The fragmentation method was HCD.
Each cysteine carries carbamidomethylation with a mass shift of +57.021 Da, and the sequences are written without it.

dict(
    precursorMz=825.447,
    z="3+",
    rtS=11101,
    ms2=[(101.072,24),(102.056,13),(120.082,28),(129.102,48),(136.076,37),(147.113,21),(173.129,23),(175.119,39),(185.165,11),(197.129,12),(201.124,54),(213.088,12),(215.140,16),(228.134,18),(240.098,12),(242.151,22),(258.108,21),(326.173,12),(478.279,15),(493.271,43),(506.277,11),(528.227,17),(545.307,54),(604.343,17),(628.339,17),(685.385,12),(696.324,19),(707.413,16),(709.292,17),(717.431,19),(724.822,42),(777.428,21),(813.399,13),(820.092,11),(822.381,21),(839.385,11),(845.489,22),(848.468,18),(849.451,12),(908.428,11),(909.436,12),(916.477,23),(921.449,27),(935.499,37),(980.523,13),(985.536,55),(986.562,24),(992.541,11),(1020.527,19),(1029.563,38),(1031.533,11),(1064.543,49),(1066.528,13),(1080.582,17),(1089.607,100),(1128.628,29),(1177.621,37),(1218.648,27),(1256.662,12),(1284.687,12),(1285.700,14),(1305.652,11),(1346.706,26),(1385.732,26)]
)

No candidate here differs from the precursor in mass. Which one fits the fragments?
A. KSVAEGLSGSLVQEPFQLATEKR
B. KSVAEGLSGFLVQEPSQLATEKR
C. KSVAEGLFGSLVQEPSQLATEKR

A; KSVAEGLSGSLVQEPFQLATEKR. Matched b and y fragment ions: 16 for A, 11 for B and 11 for C.

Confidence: 99%
Peak assignments: 101.072: Imm-Q | 102.056: Imm-E | 120.082: Imm-F | 175.119: y1 | 240.098: AEG-H2O internal | 258.108: AEG internal | 506.277: b11-H2O++ | 545.307: y9++ | 604.343: y5 | 685.385: b7 | 717.431: y6 | 845.489: y7 | 916.477: b10 | 980.523: y18++ | 992.541: y8 | 1029.563: b11 | 1080.582: y20++ | 1089.607: y9 | 1128.628: b12 | 1218.648: y10 | 1346.706: y11 | 1385.732: b14